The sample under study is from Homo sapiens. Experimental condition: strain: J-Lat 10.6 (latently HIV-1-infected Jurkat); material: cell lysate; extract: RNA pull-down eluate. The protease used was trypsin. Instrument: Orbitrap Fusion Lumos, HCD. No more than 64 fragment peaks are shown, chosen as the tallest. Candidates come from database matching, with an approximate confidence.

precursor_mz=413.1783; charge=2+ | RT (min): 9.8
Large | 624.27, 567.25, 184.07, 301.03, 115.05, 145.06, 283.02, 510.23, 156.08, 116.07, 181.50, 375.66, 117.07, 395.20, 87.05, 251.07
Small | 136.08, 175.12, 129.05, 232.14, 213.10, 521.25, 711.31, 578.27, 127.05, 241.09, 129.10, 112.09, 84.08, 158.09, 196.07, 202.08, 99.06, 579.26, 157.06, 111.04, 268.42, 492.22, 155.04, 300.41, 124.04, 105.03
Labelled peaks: 624.27 -> y6; 567.25 -> y5; 184.07 -> b3-H2O; 115.05 -> b2; 145.06 -> int GS; 510.23 -> y4; 375.66 -> y8-H2O++; 117.07 -> int GS-CO; 395.20 -> y3; 87.05 -> a2; 136.08 -> Y immonium; 175.12 -> y1; 232.14 -> y2; 711.31 -> y7; 127.05 -> int GS-H2O; 241.09 -> b4-H2O; 112.09 -> R-NH3 immonium; 158.09 -> y1-NH3; 202.08 -> b3; 492.22 -> y4-H2O
Peptide call: GGSGGS(+27.99)YGR (fairly confident, 90%)
Molecular formula: C32H48N12O14; Theoretical neutral mass: 824.3413 Da; Precursor mass error: +0.9 ppm; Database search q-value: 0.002; From protein: Keratin, type I cytoskeletal 9 (KRT9, P35527); Protein's organism: Homo sapiens; Order taken from the database: none